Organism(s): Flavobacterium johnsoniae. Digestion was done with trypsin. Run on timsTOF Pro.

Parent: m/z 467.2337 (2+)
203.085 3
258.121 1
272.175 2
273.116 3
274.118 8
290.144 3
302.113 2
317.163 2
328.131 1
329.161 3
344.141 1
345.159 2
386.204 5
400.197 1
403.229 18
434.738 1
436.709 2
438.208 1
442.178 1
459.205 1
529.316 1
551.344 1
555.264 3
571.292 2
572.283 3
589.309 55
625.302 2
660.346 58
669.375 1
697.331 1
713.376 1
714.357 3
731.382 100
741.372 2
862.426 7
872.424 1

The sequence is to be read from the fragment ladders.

The uncharged mass of the precursor at m/z 467.2337 (2+) is 932.453 Da.

y ladder (C-terminus first), start = water + proton (19.018):
y2 290.144: +271.126 = maybe D + R; order not shown
y3 403.229: +113.085 = L/I
y4 589.309: +186.080 = W
y5 660.346: +71.037 = A
y6 731.382: +71.036 = A
y7 862.426: +131.044 = M
Remainder from the last y ion to MH+: 71.03 = A

b series, N-terminal end first, starting from the mass of a proton (1.007):
b2 203.085: +202.078 = maybe A + M, or D + S, or T + T; order not shown
b3 274.118: +71.033 = A
b4 345.159: +71.041 = A

Reading, N- to C-terminus: AMAAWL{271.126} (unresolved stretches are given as masses). Each L may be isoleucine.

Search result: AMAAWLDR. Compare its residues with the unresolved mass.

- DR: calculated 271.128, observed 271.126
The whole peptide comes to 932.454 Da, against 932.453 measured.

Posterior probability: 99%
Fragment annotation: 203.085 is b2, 273.116 is y2-NH3, 274.118 is b3, 290.144 is y2, 317.163 is a4, 329.161 is AAW internal, 345.159 is b4, 386.204 is y3-NH3, 403.229 is y3, 571.292 is y4-H2O, 572.283 is y4-NH3, 589.309 is y4, 660.346 is y5, 713.376 is y6-H2O, 714.357 is y6-NH3, 731.382 is y6, 862.426 is y7